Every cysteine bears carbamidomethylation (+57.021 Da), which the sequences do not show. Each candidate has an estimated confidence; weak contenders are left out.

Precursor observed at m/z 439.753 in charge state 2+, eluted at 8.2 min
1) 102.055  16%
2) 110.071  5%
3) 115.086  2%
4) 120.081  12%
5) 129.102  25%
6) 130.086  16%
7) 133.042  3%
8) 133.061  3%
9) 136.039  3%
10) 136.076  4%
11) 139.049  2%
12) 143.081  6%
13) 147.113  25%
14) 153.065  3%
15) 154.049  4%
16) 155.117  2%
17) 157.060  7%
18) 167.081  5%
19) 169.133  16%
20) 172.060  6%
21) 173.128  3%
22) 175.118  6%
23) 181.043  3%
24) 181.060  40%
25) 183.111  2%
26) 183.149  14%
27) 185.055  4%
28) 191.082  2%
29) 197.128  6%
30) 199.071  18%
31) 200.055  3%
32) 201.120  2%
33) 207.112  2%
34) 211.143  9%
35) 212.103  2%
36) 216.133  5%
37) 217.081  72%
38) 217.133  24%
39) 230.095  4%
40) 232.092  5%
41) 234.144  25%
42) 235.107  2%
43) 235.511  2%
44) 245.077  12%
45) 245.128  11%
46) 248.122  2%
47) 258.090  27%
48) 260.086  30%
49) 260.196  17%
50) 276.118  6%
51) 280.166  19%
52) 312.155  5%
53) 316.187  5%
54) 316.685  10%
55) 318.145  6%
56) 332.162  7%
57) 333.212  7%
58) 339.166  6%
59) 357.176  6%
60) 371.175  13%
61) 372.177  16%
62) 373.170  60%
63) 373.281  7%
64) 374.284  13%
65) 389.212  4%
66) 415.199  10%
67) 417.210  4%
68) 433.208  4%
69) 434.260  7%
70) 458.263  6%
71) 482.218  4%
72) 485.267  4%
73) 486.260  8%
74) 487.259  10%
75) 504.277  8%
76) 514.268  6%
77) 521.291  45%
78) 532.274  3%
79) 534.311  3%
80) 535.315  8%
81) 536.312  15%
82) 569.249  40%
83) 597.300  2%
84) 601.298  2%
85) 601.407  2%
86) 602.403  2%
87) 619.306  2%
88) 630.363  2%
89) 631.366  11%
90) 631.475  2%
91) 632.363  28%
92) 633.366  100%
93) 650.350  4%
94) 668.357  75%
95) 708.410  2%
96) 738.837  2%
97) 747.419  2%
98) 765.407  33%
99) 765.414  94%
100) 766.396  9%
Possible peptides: {"LPFSTVSK": 0.99}
Formula: C41H67N9O12
Precursor neutral mass: 877.491 Da
Order not shown by the fragments: none
Peak labels: imm F (120.081); y1-H2O (129.102); y1-NH3 (130.086); y1 (147.113); a2 (183.149); b2 (211.143); y2-H2O (216.133); y2 (234.144); y3-NH3 (316.187); internal-PFS (332.162); y3 (333.212); internal-PFST (433.208); y4 (434.260); y5 (521.291); internal-PFSTV (532.274); internal-PFSTVS (619.306); y6-H2O (650.350); y6 (668.357); y7 (765.414)

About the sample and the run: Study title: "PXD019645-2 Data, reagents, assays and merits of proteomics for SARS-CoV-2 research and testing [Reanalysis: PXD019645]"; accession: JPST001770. Proteolysis: trypsin. The data come from Orbitrap Fusion Lumos.